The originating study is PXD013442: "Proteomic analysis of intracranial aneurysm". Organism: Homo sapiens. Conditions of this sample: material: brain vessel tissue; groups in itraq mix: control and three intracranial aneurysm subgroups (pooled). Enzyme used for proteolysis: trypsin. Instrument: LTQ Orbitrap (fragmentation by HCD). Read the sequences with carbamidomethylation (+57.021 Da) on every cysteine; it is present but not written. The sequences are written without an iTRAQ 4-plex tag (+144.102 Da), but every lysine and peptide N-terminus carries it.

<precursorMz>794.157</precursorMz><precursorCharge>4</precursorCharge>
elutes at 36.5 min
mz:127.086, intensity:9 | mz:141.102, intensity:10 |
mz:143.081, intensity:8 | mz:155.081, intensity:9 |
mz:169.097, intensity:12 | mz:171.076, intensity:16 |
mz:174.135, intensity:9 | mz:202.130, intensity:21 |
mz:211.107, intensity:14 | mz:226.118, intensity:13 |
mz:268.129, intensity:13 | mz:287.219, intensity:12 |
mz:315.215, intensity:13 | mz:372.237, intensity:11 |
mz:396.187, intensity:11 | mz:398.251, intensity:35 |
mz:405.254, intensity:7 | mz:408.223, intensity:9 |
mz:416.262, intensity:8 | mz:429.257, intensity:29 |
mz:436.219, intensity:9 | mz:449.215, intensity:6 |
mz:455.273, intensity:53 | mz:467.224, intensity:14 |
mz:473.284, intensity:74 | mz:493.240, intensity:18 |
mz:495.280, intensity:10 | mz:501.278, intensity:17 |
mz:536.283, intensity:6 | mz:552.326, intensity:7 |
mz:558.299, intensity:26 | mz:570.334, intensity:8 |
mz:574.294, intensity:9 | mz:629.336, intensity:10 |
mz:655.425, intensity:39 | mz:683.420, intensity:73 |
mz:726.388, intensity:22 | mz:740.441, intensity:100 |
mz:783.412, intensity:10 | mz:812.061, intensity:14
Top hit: GLTGPIGPP[Oxidation]GP[Oxidation]AGAP[Oxidation]GDKGESGPSGPAGPTGAR, very low or GLTGPIGP[Oxidation]P[Oxidation]GPAGAP[Oxidation]GDKGESGPSGPAGPTGAR, very low or GLTGPIGPP[Oxidation]GPAGAP[Oxidation]GDKGESGP[Oxidation]SGPAGPTGAR, very low
Observed mass: 3172.599 Da
Fragment ions for the leading candidate:
127.086,int. GP-CO
141.102,int. PA-CO
143.081,int. P[Oxidation]G-CO
155.081,int. GP
169.097,int. PA
171.076,int. P[Oxidation]G
174.135,a1
202.130,b1
211.107,int. PP[Oxidation]
226.118,int. GPA
268.129,int. GPP[Oxidation]
287.219,a2
315.215,b2
398.251,b3-H2O
416.262,b3
455.273,b4-H2O
467.224,int. PSGPAG
473.284,b4
501.278,y5
552.326,b5-H2O
558.299,y6
570.334,b5
574.294,int. DKGE
629.336,y7
655.425,a6
683.420,b6
726.388,y8
740.441,b7
783.412,y9
812.061,y26 3+